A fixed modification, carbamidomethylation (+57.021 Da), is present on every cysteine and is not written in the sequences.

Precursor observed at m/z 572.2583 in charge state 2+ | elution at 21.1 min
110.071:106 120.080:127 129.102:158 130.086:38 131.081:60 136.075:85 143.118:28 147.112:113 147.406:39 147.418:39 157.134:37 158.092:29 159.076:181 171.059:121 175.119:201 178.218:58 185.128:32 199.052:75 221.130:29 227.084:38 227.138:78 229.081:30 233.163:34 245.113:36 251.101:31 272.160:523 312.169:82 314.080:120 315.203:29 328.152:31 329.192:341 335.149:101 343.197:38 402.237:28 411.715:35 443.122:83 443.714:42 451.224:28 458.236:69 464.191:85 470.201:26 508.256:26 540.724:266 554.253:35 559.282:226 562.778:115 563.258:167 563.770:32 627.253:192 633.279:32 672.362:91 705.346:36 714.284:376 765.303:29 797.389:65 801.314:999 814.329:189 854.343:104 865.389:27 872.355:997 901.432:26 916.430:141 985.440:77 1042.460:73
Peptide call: TGLASSYECR (prob. 0.99)
Modified residues: only the fixed ones; Calculated mass: 1142.5026 Da; Precursor mass error: -0.5 ppm; Share of listed intensity explained: 55%; Bond coverage: 9 of 9; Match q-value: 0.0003; Order taken from the database: none
Fragment annotation:
y1: 175.119
y2: 335.149
y3: 464.191
y4: 627.253
y5: 714.284
y6: 801.314
y7: 872.355
y8: 985.440
y9: 1042.460
b2: 159.076
b3: 272.160
b4: 343.197
y1-NH3: 158.092
y7-H2O: 854.343
a2: 131.081
a4: 315.203
internal LA-CO: 157.134
internal LA: 185.128
internal SY: 251.101
imm. Y: 136.075

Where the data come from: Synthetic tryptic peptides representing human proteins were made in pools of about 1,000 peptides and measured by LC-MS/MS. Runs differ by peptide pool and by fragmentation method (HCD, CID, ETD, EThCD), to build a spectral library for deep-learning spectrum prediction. Precursors were fragmented using HCD; instrument: Orbitrap Fusion ETD. The sample consists of synthetic peptides.